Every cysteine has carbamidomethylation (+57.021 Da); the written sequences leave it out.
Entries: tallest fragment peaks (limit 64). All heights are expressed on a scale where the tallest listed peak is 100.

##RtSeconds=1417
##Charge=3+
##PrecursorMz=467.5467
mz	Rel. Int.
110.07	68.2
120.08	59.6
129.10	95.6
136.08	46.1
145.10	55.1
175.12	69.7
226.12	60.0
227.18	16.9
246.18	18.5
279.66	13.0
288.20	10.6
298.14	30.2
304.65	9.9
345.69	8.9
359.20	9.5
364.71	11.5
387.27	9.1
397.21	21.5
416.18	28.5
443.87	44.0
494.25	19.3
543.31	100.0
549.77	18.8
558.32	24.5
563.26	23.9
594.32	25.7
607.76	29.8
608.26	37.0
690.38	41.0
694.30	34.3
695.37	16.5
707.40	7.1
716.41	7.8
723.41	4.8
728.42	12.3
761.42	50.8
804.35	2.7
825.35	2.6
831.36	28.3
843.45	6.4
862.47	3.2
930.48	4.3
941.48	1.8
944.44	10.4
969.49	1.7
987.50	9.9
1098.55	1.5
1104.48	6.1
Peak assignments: immonium H (110.07); y_1 (175.12); y_2 (288.20); y_6^2+ (416.18); y_10^3+ (443.87); y_4 (563.26); y_9-H2O^2+ (607.76); y_9-NH3^2+ (608.26); y_5 (694.30); y_6 (831.36); y_7 (944.44); y_8 (1104.48)
Sequence: APQCIHMDCLR 99%
PTMs: only the fixed ones
Molecular formula: C56H93N19O17S3
Cleavages seen: 8 of 10
Organism: Homo sapiens
Order not shown by the fragments: P2-Q3, D8-C9

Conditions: Sample source (organism): Homo sapiens. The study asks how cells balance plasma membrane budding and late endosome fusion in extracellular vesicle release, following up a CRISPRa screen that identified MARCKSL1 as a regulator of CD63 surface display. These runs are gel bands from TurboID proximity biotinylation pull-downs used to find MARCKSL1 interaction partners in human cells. For digestion, trypsin was used. Peptides were fragmented with HCD.